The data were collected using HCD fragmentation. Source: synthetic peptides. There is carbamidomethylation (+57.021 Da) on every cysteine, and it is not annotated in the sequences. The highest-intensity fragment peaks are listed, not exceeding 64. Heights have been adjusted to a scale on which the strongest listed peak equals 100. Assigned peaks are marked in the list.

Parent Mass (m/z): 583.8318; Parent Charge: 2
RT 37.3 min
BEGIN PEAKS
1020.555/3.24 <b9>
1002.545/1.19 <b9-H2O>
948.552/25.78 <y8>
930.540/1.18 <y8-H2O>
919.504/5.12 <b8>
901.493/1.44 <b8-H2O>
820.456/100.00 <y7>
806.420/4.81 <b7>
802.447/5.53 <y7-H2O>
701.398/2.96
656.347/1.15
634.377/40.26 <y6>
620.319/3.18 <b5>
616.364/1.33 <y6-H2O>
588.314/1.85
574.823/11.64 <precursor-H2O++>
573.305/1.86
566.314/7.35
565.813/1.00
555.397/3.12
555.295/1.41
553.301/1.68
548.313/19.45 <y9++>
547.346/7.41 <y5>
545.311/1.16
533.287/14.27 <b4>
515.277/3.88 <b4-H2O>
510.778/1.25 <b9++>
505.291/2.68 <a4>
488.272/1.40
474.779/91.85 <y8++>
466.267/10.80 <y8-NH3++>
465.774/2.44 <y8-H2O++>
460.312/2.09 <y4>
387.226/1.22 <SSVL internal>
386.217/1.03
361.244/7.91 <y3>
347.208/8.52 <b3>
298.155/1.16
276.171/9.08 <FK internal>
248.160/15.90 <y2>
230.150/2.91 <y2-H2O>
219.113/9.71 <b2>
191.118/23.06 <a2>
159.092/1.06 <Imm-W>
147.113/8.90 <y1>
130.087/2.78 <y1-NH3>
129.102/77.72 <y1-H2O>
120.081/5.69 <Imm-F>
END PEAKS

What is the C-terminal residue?
K, that is, lysine.

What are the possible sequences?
{"AFKWSSVLTK": 0.99}

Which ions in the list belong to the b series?
b2, b3, b4, b5, b7, b8 and b9.

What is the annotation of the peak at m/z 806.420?
For m/z 806.420, the assignment is b7: the first 7 residues (AFKWSSV), charge 1+.

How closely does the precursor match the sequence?
Error in ppm: -0.4 (calculated m/z 583.8320).